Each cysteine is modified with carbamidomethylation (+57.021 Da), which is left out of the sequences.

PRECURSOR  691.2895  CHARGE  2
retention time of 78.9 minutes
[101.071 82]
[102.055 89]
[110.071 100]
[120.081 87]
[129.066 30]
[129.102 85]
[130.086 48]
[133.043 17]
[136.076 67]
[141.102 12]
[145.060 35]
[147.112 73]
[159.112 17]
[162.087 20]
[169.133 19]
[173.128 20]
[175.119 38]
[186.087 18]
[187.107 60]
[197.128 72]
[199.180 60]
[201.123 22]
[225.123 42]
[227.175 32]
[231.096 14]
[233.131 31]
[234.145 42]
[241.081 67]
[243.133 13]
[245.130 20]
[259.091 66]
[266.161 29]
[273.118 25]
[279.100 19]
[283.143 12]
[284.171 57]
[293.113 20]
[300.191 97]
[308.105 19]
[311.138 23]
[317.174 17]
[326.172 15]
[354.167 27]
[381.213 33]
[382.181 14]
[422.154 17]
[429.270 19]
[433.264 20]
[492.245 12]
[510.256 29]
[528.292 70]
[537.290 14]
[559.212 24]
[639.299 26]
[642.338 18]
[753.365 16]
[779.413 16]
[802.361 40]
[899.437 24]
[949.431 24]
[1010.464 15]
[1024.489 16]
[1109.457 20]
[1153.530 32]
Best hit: SGQCFYEEFSK [very high]
Modifications: only the fixed ones
Theoretical neutral mass: 1380.5656 Da
Explained intensity: 38%
Bond coverage: 9 of 10
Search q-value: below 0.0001
Protein match: Putative cop-coated vesicle membrane protein P24 (Emp24/gp25l family) (G4VMT8)
Protein positions: 27-37
Measured neutral mass: 1380.564 Da
Residues the ladder does not order: S1-G2
Peak assignments: Imm-Q at 101.071, Imm-E at 102.055, Imm-F at 120.081, y1-18 at 129.102, y1-17 at 130.086, Imm-C(cam) at 133.043, Imm-Y at 136.076, b2 at 145.060, y1 at 147.112, y2 at 234.145, b3 at 273.118, y3 at 381.213, int(YEE) at 422.154, y4-18 at 492.245, y4 at 510.256, y5 at 639.299, y6 at 802.361, y7 at 949.431, y8 at 1109.457

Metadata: Organism of origin: Schistosoma mansoni. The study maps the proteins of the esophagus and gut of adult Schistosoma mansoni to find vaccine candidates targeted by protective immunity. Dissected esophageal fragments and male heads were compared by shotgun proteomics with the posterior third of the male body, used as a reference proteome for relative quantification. Conditions of this sample: material: male head; time: adult, 45 days after mouse infection; sex: male. Digestion: trypsin.